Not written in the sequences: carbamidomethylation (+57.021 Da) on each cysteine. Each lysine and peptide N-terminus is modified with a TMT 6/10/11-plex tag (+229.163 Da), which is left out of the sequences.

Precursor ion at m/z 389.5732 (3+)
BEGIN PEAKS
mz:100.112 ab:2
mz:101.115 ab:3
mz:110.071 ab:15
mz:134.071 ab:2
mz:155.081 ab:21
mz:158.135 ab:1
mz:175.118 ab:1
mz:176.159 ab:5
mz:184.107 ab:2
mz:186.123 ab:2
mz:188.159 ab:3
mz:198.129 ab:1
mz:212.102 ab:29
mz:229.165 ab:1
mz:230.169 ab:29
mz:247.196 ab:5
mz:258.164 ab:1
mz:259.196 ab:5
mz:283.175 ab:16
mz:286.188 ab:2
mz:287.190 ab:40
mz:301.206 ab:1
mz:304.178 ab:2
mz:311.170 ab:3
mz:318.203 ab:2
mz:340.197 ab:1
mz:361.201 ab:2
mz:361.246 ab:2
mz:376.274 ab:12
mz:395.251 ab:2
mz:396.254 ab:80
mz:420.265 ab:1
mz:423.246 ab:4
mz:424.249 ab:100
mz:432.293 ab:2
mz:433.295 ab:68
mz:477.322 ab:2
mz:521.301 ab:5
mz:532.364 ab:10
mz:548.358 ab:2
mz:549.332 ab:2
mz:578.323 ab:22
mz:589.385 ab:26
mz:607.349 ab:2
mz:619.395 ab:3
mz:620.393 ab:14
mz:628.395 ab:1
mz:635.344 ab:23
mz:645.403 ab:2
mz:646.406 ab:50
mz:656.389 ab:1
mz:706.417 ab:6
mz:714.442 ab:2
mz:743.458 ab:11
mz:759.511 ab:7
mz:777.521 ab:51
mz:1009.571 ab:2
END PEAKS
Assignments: y1 = 376.27, y2 = 433.30, y3 = 532.36, y4 = 589.39, y5 = 646.41, y6 = 743.46, b1 = 287.19, b2 = 424.25, b3 = 521.30, b4 = 578.32, b5 = 635.34, a1 = 259.20, a2 = 396.25, a5 = 607.35, int(PG) = 155.08, int(PGG) = 212.10, int(PGGV) = 311.17, imm H = 110.07, cleaved tag = 230.17
Candidate sequences:
  GHPGGVGK: secure
Modifications: only the fixed ones; Monoisotopic mass: 1165.6973 Da; Error: +0.4 ppm; Share of listed intensity explained: 77%; Backbone bonds with an ion: 7 of 7; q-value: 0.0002

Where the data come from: Sample from Nematostella vectensis. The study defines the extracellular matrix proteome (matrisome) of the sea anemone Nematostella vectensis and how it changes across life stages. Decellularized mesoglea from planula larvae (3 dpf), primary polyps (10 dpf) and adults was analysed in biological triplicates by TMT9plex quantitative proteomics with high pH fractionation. Proteins were proteolysed with trypsin. Acquisition instrument: Q Exactive.